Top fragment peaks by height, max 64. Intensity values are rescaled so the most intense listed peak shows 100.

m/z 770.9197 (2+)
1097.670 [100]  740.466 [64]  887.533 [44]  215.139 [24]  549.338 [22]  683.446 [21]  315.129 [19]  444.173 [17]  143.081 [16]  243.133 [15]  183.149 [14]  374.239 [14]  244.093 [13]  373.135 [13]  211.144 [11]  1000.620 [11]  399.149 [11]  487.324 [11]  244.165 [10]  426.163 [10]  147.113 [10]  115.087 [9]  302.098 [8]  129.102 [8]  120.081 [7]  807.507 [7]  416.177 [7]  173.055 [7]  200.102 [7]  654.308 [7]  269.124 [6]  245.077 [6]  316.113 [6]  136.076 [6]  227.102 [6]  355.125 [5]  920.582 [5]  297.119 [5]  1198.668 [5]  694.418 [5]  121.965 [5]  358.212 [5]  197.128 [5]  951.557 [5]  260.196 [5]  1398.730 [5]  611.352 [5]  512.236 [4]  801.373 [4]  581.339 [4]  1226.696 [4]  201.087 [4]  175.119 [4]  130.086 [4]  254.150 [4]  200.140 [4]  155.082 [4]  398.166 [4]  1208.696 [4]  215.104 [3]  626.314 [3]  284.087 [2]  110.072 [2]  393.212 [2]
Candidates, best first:
  AAGDEPLFGPVLNIK [secure]
Modified residues: none
Calculated mass: 1539.8297 Da
Precursor mass error: -3.1 ppm
Share of listed intensity explained: 79%
Cleavages seen: 12 of 14
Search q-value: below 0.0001
Source protein: Enterobactin synthase component F (entF, Q8XBV9)
Protein positions: 338-352
Protein's organism: Escherichia coli
Order not fixed by the main ion series: P10-V11
Peak labels: y10 (1097.67) | y7 (740.47) | y8 (887.53) | y10^2 (549.34) | y6 (683.45) | b4 (315.13) | b5 (444.17) | b2 (143.08) | internal PL-CO (183.15) | y3 (374.24) | internal AGD (244.09) | internal AGDE (373.14) | internal PL (211.14) | y9 (1000.62) | internal GDEP (399.15) | y4 (487.32) | b5-H2O (426.16) | y1 (147.11) | a2 (115.09) | internal GDE (302.10) | y1-H2O (129.10) | Imm-F (120.08) | a5 (416.18) | internal GD (173.06) | b3 (200.10) | b7 (654.31) | internal DE (245.08) | internal EP (227.10) | b4-H2O (297.12) | internal PLF (358.21) | internal PV (197.13) | y2 (260.20) | internal PLFGPV (611.35) | b8 (801.37) | y1-NH3 (130.09) | internal GPV (254.15) | internal GP (155.08) | y11-H2O (1208.70) | a7 (626.31) | internal GDE-H2O (284.09)

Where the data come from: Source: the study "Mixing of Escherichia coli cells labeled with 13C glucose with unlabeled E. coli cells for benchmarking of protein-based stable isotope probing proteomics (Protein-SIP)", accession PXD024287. In terms of species, the sample is from Escherichia coli. Conditions of this sample: strain: K-12; material: cell pellet; medium: M9 minimal medium with glucose. The digest was prepared with trypsin. How were the spectra acquired? On Q Exactive Plus, using HCD.